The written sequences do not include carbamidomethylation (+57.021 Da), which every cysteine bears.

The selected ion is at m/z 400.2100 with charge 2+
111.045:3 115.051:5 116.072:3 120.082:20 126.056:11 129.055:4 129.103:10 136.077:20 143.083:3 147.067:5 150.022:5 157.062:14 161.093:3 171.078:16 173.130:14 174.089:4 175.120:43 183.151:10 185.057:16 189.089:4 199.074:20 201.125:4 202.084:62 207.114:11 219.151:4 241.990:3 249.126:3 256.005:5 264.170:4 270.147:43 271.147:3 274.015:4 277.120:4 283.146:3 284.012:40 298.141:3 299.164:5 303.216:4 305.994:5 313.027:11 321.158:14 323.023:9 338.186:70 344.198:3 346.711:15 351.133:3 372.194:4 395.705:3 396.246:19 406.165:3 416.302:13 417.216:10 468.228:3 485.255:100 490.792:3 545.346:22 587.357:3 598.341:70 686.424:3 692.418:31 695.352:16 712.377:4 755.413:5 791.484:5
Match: SNIFYR
Assignment confidence: 99%
Next best: nothing close
Modified residues: none; Formula: C37H54N10O10; Calculated mass: 798.4024 Da; Precursor error: +3.8 ppm; Explained intensity: 50%; Organism: Homo sapiens; Stretches of unproven order: S1-N2
Assigned peaks: 175.120 y1+ | 338.186 y2+ | 485.255 y3+ | 598.341 y4+ | 202.084 b2+ | 321.158 y2-NH3+ | 468.228 y3-NH3+ | 695.352 y5-NH3+ | 185.057 b2-NH3+ | 298.141 b3-NH3+ | 174.089 a2+ | 120.082 immonium F | 136.077 immonium Y

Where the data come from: The material is from Homo sapiens. Digested with trypsin. Fragmented by HCD.